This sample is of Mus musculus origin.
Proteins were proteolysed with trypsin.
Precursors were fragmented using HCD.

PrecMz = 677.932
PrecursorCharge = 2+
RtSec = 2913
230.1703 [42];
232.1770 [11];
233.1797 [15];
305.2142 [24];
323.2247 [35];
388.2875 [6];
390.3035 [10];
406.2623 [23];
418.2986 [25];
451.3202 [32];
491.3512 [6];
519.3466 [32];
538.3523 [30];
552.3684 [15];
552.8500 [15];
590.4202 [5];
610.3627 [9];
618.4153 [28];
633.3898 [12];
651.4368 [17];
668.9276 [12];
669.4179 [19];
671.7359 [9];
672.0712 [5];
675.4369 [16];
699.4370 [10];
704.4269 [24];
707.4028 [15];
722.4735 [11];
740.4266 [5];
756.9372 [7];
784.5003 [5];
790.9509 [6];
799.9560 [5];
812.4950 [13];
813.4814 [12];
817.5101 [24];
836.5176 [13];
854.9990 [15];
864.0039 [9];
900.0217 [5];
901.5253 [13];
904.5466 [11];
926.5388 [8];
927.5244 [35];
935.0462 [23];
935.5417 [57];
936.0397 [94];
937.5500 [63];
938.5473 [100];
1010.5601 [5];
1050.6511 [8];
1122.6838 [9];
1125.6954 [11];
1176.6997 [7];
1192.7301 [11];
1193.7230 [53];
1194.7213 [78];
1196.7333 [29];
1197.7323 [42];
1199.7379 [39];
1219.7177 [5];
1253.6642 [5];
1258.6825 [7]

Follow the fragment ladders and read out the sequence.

The precursor ion (m/z 677.932, charge 2+) has a neutral mass of 1353.849 Da.

y ladder as read from the C-terminus, with water plus a proton (19.018) as the base:
y1 451.3202: +432.3024 = K(+304.21)
y2 538.3523: +87.0321 = S
y3 651.4368: +113.0845 = L/I
y4 722.4735: +71.0367 = A
y5 836.5176: +114.0441 = N
The last y ion falls 518.34 short of MH+, which corresponds to a gap consistent with L/I + T, after taking off the terminal +304.21

We read the b series from the N-terminus, starting from a proton (1.007):
b1 418.2986: +417.2913 = L/I with the terminal +304.21
b2 519.3466: +101.0480 = T
b3 633.3898: +114.0432 = N
b4 704.4269: +71.0371 = A
b5 817.5101: +113.0832 = L/I
b6 904.5466: +87.0365 = S
Between the last b ion and the whole peptide (MH+ - H2O): 432.30 = K(+304.21)

Calculated mass 1353.848 Da; matched peptide (+304.21)-LTNALSK(+304.21). These steps cannot tell L from I.

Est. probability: 0.99
Matched peaks: [(305.2142, "cleaved tag"), (390.3035, "a(1)"), (418.2986, "b(1)"), (451.3202, "y(1)"), (491.3512, "a(2)"), (519.3466, "b(2)"), (538.3523, "y(2)"), (633.3898, "b(3)"), (651.4368, "y(3)"), (668.9276, "parent-H2O 2+"), (669.4179, "parent-NH3 2+"), (704.4269, "b(4)"), (722.4735, "y(4)"), (817.5101, "b(5)"), (836.5176, "y(5)"), (904.5466, "b(6)")]